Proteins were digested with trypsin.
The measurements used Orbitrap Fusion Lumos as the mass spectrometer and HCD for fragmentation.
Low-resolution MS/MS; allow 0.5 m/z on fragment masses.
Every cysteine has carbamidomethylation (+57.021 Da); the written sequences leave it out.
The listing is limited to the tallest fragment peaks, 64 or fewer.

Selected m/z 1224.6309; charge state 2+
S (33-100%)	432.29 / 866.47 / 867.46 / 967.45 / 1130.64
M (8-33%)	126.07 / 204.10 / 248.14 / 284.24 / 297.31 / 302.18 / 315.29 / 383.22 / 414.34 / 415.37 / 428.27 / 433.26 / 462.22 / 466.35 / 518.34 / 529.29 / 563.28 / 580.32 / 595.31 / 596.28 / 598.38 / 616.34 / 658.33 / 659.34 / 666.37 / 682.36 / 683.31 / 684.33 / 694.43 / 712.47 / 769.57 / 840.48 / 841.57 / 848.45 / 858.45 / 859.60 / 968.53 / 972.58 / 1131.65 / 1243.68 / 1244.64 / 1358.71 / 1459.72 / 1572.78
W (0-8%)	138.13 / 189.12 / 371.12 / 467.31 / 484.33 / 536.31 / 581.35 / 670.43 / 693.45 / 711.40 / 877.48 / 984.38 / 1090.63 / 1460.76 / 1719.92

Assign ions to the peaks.
248.14: y2 +TK, 432.29: y4 +PS, 595.31: y5 +Y, 682.36: y6 +S, 769.57: y7 +S, 866.47: y8 +P, 967.45: y9 +T, 1130.64: y10 +Y, 1243.68: y11 +L, 1358.71: y12 +D, 1459.72: y13 +T, 1572.78: y14 +L, 1719.92: y15 +F, 189.12: b2 +ST, 302.18: b3 +L, 415.37: b4 +L, 529.29: b5 +N, 616.34: b6 +S, 1090.63: b10, 414.34: y4-H2O, 284.24: b3-H2O, 598.38: b6-H2O, 711.40: b7-H2O, 712.47: b7-NH3, 858.45: b8-H2O, 859.60: b8-NH3, 972.58: b9-NH3, 848.45: y8-H2O or a8, 433.26: y4 isotope, 683.31: y6 isotope, 867.46: y8 isotope, 968.53: y9 isotope, 1131.65: y10 isotope, 1244.64: y11 isotope, 1460.76: y13 isotope

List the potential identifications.
STLLNSLFLTDLYTPSSYPSTK
Conf.: 99%